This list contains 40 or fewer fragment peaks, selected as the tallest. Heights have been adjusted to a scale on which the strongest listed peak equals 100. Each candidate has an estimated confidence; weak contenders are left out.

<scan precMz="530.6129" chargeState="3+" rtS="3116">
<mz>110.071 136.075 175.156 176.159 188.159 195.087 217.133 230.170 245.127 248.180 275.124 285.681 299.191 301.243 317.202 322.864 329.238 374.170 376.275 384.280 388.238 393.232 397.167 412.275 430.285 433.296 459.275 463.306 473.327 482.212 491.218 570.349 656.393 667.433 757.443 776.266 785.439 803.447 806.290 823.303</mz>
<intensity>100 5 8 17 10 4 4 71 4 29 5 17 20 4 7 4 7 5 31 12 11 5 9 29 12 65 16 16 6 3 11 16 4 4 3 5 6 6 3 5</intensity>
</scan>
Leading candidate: [+229.1629]-S[+79.9663]IPFEHHGK[+229.1629]
Reliability: confident, 99%
Elemental formula: C64[13C]8H111N16[15N]2O20P
Error: -0.0 ppm
Explained intensity: 62%
Bonds covered: 4 of 8
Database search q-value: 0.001
Neutral mass: 1588.817 Da
Order not shown by the fragments: I2-H6
Peak labels: 110.071 = imm. H; 195.087 = int. HG; 217.133 = int. PF-CO; 230.170 = tag ion; 245.127 = int. PF; 275.124 = int. HH; 285.681 = y3²⁺; 374.170 = int. PFE; 376.275 = y1; 397.167 = b1; 412.275 = b2-H3PO4; 433.296 = y2; 570.349 = y3; 656.393 = b4-H3PO4; 785.439 = b5-H3PO4

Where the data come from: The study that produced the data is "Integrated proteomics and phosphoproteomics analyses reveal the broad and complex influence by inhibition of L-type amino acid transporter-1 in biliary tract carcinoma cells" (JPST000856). The sample originates from Homo sapiens. Experimental condition: strain: KKU-100; material: biliary tract cancer cells; extract: IMAC phosphopeptide enrichment. The proteins had been digested by trypsin. The peptides were measured on Q Exactive.